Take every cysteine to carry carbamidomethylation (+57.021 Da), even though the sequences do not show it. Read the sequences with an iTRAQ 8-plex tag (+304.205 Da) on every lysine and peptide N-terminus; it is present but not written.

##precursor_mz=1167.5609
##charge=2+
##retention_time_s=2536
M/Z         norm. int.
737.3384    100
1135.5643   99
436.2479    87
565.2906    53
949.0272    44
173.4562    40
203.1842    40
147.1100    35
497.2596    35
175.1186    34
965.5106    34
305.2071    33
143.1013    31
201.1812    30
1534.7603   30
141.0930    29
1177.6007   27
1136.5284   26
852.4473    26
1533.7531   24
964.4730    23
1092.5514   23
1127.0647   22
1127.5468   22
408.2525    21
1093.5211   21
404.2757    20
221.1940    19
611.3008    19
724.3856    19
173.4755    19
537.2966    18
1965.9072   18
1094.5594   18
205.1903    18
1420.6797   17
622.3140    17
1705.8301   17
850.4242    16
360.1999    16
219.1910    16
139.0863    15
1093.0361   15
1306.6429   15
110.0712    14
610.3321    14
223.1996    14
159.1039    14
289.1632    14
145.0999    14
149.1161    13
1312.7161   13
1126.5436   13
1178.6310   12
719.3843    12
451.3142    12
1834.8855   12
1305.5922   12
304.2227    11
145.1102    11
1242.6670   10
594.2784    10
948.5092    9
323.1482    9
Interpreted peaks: Imm-H (110.0712); y1 (175.1186); y2 (289.1632); internal NHA (323.1482); y3 (360.1999); a1 (408.2525); b1 (436.2479); y4 (497.2596); a2 (537.2966); b2 (565.2906); y5-NH3 (594.2784); y5 (611.3008); b3 (622.3140); y6 (724.3856); b4 (737.3384); b5 (850.4242); y7 (852.4473); y8-NH3 (948.5092); b6 (964.4730); y8 (965.5106); b7 (1093.5211); y9 (1094.5594); parent-CH4SO^2 (1135.5643); y10-CH4SO (1177.6007); b9-CH4SO (1305.5922); y11-CH4SO (1306.6429); b12-H2O (1705.8301)
Peptide call: MEGDLNEM[Oxidation]EIQLNHANR (0.99)
Modified residues: oxidation on M8
Elemental formula: C88[13C]7H156N29[15N]O34S2
Matched intensity: 51%
Backbone bonds with an ion: 16 of 16
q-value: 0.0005
Measured neutral mass: 2333.107 Da
Residues whose order the peaks leave open: none

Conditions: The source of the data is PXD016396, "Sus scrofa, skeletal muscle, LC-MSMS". Sample organism: Sus scrofa domesticus. Recorded for this sample: run type: fraction series; strain: Duroc x Landrace x Large White crossbred; material: longissimus dorsi skeletal muscle; multiplexed diets: control (1.31% lysine), lysine deficiency (0.83% lysine), lysine rescue, pooled reference; fraction: 10. The enzyme used for digestion was trypsin. The measurements used Orbitrap Fusion as the mass spectrometer and HCD for fragmentation.